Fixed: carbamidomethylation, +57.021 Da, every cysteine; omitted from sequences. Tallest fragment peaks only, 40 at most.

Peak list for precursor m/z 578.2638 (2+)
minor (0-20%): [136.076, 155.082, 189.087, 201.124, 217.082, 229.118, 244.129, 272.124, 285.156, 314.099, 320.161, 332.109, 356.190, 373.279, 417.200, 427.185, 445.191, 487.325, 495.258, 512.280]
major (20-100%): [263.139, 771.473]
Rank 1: SEDLLDYGPF
Reliability: firm
Other contenders: -
PTMs: none | Chemical formula: C53H74N10O19 | Theoretical neutral mass: 1154.5132 Da | Precursor mass error: -0.1 ppm | Explained intensity: 30% | Bonds covered: 5 of 9 | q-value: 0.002 | From protein: Dolichyl-diphosphooligosaccharide--protein glycosyltransferase subunit 1 (RPN1, P04843) | Location: 194-203 | Species: Homo sapiens | Order taken from the database: S1-E2, L5-Y7, P9-F10
Annotation:
m/z 136.076: imm(Y)
m/z 189.087: a2
m/z 217.082: b2
m/z 263.139: y2
m/z 314.099: b3-18
m/z 320.161: y3
m/z 332.109: b3
m/z 417.200: a4
m/z 427.185: b4-18
m/z 445.191: b4

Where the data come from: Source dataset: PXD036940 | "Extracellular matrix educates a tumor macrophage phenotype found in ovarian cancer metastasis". Species: Homo sapiens. Experimental condition: clinical group: ovarian cancer metastasis; extract: ECM enrichment, urea solubilization, trypsin digest. Digestion protease: trypsin. MS used: Q Exactive.